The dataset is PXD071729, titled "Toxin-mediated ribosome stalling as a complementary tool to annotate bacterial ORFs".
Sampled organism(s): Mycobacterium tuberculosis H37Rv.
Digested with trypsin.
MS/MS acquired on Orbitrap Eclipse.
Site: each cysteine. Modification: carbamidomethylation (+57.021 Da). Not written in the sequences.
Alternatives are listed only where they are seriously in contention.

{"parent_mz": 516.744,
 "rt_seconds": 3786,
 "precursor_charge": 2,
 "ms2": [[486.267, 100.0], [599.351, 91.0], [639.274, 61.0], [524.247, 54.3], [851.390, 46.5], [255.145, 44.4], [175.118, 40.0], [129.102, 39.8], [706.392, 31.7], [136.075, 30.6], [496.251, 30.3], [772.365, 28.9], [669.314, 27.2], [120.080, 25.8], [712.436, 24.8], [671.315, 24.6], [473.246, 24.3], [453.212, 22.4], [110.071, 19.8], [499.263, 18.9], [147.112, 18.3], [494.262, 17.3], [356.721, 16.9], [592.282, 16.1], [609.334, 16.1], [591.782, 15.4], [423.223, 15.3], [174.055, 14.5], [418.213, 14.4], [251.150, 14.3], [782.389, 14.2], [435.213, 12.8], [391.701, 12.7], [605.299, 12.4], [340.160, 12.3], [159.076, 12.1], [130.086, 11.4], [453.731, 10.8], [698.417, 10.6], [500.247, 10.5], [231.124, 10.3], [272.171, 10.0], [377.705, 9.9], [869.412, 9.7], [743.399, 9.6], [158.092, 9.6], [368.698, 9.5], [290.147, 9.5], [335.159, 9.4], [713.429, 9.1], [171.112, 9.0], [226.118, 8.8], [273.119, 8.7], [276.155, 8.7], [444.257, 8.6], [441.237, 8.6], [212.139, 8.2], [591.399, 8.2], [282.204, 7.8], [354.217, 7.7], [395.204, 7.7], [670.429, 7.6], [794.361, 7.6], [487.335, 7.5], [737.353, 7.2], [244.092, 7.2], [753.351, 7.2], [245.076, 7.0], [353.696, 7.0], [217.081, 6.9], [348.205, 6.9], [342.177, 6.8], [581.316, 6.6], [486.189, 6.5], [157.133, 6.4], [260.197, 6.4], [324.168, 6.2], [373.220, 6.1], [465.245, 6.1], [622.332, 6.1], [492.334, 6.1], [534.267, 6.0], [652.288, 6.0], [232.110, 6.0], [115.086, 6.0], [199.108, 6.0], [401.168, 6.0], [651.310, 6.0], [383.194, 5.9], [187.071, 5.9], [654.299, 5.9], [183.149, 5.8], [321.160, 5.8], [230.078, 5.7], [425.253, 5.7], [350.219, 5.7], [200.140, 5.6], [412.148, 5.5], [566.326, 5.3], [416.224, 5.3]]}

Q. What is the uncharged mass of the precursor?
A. Using (m/z − 1.00728) × 2, the mass is 1031.473 Da.

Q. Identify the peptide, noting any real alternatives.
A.
1) YPTFEGYR, 0.99

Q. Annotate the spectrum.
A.
F immonium 120.080
Y immonium 136.075
y1-NH3 158.092
y1 175.118
y2-NH3 321.160
y3 395.204
y7²⁺ 435.213
y4 524.247
y5-NH3 654.299
y5 671.315
y6 772.365
y7 869.412
Looks chimeric with: LRTDLVGGDQAFEK/3 at m/z 516.94, with y1 147.112, y2 276.155, y3 423.223, b4 486.267, y4 494.262, b5 599.351, b6 698.417, y8 851.390